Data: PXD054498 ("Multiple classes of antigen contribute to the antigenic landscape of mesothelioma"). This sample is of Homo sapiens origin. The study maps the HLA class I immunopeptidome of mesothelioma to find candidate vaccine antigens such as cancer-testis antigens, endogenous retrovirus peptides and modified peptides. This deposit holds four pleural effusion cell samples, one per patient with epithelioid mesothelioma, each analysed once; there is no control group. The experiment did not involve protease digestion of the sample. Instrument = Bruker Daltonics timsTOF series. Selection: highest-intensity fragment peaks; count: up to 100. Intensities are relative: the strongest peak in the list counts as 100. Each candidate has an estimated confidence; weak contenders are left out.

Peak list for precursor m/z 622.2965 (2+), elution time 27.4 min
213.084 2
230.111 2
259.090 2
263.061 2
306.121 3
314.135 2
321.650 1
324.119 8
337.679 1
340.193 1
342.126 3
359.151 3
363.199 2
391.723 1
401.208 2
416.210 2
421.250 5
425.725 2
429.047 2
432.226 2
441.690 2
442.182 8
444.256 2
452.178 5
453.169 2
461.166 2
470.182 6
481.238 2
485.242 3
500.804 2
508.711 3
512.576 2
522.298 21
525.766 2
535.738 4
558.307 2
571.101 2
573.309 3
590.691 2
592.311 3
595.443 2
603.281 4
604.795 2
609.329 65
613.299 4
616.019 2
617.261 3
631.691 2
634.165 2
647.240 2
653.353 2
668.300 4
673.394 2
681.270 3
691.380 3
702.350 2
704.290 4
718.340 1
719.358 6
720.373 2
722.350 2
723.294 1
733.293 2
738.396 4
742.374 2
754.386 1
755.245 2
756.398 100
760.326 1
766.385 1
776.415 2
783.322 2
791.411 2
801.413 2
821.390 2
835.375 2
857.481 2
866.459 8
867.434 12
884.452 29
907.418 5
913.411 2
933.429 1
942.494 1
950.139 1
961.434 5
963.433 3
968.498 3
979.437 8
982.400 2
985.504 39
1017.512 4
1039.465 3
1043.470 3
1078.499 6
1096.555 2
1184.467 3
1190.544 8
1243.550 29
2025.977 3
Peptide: EETQFSTRVF - near certain, 99%
Mods: none
Chemical formula: C55H82N14O19
Calculated monoisotopic mass: 1242.5881 Da
Precursor error: -7.7 ppm
Matched intensity: 56%
Species: Homo sapiens
Order not shown by the fragments: none
Interpreted peaks:
- y6, 756.398
- y5, 609.329
- y8, 985.504
- y7, 884.452
- y4, 522.298
- y7-NH3, 867.434
- b8, 979.437
- b4-H2O, 470.182
- b9, 1078.499
- y3, 421.250
- b8-H2O, 961.434
- internal ETQ, 359.151
- b3-H2O, 342.126
- b2, 259.090
- internal STRV, 444.256
- internal TQ, 230.111